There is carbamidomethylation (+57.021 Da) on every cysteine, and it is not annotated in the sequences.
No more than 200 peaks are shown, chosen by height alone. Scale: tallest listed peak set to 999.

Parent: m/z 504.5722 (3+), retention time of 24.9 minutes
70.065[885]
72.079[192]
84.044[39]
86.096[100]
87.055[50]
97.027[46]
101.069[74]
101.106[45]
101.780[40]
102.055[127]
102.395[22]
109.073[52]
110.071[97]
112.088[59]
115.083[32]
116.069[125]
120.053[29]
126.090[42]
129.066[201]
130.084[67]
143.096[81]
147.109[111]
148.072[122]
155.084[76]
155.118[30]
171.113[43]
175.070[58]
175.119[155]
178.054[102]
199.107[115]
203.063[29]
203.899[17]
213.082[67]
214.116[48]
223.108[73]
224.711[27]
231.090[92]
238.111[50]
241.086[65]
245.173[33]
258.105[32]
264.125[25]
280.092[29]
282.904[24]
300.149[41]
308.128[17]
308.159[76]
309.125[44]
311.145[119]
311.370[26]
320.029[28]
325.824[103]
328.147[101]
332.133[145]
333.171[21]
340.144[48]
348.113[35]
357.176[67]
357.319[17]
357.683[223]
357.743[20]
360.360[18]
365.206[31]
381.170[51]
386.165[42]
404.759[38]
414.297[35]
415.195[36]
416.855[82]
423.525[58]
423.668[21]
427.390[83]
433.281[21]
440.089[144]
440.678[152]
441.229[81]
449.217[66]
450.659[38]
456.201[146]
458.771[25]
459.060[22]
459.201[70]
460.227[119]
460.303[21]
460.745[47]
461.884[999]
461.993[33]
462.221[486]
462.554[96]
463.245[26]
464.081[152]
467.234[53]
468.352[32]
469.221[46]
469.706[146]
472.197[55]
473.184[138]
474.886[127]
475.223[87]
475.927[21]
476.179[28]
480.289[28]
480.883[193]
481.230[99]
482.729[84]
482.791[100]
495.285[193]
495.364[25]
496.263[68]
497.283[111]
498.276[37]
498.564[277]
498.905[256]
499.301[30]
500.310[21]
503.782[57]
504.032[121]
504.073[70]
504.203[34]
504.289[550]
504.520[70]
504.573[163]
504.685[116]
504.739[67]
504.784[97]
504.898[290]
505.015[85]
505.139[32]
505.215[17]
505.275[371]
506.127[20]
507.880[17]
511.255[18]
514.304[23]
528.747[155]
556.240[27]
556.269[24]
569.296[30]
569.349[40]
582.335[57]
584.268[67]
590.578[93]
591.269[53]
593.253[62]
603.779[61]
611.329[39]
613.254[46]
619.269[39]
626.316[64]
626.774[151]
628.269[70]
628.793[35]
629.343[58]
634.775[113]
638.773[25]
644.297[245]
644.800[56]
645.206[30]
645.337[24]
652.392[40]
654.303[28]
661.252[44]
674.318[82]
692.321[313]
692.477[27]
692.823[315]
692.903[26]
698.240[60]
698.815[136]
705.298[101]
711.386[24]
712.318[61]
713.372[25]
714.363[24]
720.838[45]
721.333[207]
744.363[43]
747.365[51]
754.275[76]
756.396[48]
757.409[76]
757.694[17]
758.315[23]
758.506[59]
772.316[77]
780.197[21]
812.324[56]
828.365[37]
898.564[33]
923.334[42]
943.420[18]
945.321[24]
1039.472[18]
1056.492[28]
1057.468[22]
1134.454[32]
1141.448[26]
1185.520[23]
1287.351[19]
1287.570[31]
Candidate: AGPTELDDSEHNVK, probability 90%
Elemental formula: C62H98N18O26
Backbone bonds with an ion: 10 of 13
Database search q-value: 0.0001
Source protein: HGPRTase-like protein (apt2, I3R3H9)
Location: 154-167
Marked peaks: 70.065 [imm P]; 72.079 [imm V]; 84.044 [imm E-H2O]; 86.096 [imm L/I]; 87.055 [imm N]; 101.069 [a2]; 101.106 [imm K]; 102.055 [imm E]; 110.071 [imm H]; 129.066 [b2]; 130.084 [y1-NH3]; 147.109 [y1]; 328.147 [internal PTE]; 357.176 [y6^2]; 441.229 [internal PTEL]; 456.201 [b5]; 461.884 [y12^3]; 462.221 [y12^3 M+1]; 462.554 [y12^3 M+2]; 473.184 [internal ELDD]; 497.283 [y4]; 498.564 [p-H2O^3]; 498.905 [p-NH3^3]; 528.747 [y9^2]; 569.296 [b6]; 584.268 [y10-H2O^2]; 626.316 [y5]; 692.321 [y12^2]; 692.823 [y12^2 M+1]; 712.318 [y13-NH3^2]; 720.838 [y13^2]; 828.365 [y7]; 943.420 [y8]; 1039.472 [y9-NH3]; 1056.492 [y9]; 1134.454 [b11-H2O]; 1185.520 [y10]

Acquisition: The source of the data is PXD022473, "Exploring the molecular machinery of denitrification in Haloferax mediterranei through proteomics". The biological source of the sample is Haloferax mediterranei ATCC 33500. Sample details: strain: R-4 (ATCC 33500); material: membrane fraction (detergent micelles); genotype: wild type; treatment: anaerobic with 50 mM nitrate (denitrifying); time: 6 days anaerobic incubation; medium: 20% salt water with 0.5% yeast extract; extract: Triton X-100 solubilised membrane proteins; method: reversed-phase peptide LC, positive ESI QTOF, Auto MS/MS. Protease used: trypsin. The method of fragmentation was CID.